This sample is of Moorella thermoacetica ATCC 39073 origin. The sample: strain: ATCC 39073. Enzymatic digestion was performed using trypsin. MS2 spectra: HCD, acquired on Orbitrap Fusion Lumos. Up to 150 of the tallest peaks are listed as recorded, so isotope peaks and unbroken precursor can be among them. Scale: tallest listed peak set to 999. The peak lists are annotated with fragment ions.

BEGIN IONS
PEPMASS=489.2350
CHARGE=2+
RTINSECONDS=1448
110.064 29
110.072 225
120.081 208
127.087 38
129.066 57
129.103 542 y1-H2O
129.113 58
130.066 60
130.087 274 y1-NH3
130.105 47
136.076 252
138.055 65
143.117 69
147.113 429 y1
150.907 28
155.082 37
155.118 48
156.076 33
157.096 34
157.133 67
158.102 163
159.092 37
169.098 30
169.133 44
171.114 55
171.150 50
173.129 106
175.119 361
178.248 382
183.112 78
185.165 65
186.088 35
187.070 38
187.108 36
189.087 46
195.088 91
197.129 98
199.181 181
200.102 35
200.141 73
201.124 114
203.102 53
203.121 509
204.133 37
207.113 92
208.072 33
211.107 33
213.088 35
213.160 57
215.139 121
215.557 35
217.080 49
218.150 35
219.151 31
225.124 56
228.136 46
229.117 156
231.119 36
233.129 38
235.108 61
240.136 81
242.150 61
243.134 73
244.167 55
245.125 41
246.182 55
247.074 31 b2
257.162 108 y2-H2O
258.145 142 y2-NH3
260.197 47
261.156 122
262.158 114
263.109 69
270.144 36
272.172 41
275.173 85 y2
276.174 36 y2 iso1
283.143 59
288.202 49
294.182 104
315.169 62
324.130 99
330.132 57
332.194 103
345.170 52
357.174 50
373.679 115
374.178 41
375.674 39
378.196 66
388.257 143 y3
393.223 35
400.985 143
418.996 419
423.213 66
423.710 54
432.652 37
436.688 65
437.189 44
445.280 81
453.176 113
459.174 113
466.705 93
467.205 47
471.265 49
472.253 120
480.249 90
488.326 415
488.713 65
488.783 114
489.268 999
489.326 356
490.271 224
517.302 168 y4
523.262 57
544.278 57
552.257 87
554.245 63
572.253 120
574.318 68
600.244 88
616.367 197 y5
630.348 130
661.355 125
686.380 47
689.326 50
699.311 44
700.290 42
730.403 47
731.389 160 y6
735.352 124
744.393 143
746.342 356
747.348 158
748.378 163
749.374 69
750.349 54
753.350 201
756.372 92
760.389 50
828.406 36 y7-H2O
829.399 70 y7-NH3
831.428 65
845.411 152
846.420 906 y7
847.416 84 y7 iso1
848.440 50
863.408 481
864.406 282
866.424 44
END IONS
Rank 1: MDDVELQK
Probability correct: 0.99
Precursor mass error: +1.9 ppm
Share of listed intensity explained: 20%
Bonds covered: 7 of 7
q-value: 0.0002
Neutral mass: 976.455 Da
Stretches of unproven order: none